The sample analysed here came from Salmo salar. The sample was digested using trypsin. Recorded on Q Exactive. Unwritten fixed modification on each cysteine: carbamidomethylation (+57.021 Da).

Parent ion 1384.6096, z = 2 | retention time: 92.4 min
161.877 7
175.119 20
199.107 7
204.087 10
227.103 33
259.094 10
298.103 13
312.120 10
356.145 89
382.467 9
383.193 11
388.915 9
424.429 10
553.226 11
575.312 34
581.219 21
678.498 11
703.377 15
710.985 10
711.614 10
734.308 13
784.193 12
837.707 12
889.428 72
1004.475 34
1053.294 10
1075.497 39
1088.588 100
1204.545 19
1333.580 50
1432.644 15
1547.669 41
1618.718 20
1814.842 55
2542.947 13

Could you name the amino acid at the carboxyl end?
It is arginine (R).

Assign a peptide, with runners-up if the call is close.
[-17.0265]-QAEEGTPEEPVADVEEADGEQGTLER, probability 0.99

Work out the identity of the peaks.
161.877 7 ?
175.119 20 y1
199.107 7 internal-TP
204.087 10 ?
227.103 33 internal-PE
259.094 10 internal-EE
298.103 13 ?
312.120 10 b3
356.145 89 internal-PEE
382.467 9 ?
383.193 11 internal-PVAD
388.915 9 ?
424.429 10 ?
553.226 11 ?
575.312 34 y5
581.219 21 b6-H2O
678.498 11 ?
703.377 15 y6
710.985 10 ?
711.614 10 ?
734.308 13 ?
784.193 12 ?
837.707 12 ?
889.428 72 y8
1004.475 34 y9
1053.294 10 ?
1075.497 39 y10
1088.588 100 ?
1204.545 19 y11
1333.580 50 y12
1432.644 15 y13
1547.669 41 y14
1618.718 20 y15
1814.842 55 y17
2542.947 13 ?

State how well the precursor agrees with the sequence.
The calculated m/z comes out at 1384.6045, for an error of +3.7 ppm.